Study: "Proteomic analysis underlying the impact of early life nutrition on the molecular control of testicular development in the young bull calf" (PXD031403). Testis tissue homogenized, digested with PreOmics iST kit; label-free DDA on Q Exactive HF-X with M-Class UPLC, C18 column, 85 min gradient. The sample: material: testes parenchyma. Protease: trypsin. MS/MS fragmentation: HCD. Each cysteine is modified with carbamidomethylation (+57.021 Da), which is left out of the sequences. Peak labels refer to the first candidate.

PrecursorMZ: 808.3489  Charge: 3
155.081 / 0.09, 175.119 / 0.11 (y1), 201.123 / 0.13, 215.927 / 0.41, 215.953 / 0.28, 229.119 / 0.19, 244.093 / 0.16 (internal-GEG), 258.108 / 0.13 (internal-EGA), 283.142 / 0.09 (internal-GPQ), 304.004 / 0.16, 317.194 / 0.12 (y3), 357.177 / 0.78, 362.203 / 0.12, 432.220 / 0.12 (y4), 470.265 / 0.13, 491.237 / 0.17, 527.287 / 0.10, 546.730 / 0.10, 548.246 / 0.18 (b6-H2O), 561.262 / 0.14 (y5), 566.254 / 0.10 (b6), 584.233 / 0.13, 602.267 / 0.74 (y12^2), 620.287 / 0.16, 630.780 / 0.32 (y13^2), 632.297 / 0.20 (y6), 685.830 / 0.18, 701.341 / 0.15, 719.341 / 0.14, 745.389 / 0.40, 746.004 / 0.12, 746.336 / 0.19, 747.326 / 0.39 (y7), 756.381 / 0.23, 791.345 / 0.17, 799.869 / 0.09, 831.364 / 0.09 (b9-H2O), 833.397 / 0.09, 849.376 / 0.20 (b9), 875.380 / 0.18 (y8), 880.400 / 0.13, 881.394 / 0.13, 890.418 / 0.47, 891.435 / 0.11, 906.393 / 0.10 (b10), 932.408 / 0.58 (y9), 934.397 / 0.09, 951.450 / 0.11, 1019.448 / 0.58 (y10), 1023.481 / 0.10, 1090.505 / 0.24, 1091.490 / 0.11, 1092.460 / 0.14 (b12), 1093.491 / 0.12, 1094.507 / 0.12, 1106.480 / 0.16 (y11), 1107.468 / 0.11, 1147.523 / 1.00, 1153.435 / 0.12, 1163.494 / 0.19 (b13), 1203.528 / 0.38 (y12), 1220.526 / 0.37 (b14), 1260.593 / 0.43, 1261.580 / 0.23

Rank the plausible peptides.
EPGPQGPGEGADAGPSSGQDAEDAAR
Assignment confidence: 99%
Lower-ranked matches: none in contention
Likely co-fragmented peptide: VEQLGAEGNVEESQK, 2+, precursor 808.89. Ions: 229.119: b2, 357.177: b3, 362.203: y3, 470.265: b4, 527.287: b5, 620.287: y5, 833.397: y7, 890.418: y8, 1090.505: y10, 1147.523: y11